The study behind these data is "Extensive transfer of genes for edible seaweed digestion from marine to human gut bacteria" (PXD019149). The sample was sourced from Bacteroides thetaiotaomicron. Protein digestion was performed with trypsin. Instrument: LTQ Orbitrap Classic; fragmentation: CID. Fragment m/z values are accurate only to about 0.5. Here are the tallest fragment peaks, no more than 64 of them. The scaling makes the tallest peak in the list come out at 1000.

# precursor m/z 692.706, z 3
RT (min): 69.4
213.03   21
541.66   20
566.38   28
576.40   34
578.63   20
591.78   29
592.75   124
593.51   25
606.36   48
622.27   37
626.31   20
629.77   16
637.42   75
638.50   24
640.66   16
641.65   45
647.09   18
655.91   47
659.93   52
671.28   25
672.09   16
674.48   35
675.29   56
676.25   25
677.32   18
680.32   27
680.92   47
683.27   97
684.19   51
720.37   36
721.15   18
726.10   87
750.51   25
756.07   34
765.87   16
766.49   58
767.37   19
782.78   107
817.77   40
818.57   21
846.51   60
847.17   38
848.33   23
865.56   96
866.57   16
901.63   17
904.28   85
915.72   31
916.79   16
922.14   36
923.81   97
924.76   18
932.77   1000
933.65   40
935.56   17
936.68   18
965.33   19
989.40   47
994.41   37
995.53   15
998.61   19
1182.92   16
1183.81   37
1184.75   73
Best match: VLGN[+0.9840]GALTNKLEVEANAFSK
Est. probability: 95%
Alternatives: nothing close
Elemental formula: C91H150N24O31; Calculated monoisotopic mass: 2075.0899 Da; Backbone bonds with an ion: 10 of 19; Protein's organism: Bacteroides thetaiotaomicron; Order taken from the database: V1-L2, G5-A6, T8-E12, N16-F18, S19-K20
Interpreted peaks:
- 566.38: y5
- 606.36: b12++
- 626.31: b7
- 637.42: y6
- 638.50: y6 M+1
- 655.91: b13++
- 726.10: y13++
- 756.07: b15++
- 766.49: y7
- 767.37: y7 M+1
- 782.78: y14++
- 846.51: y16++
- 865.56: y8
- 866.57: y8 M+1
- 904.28: y17++
- 922.14: b18++
- 923.81: y18-H2O++
- 932.77: y18++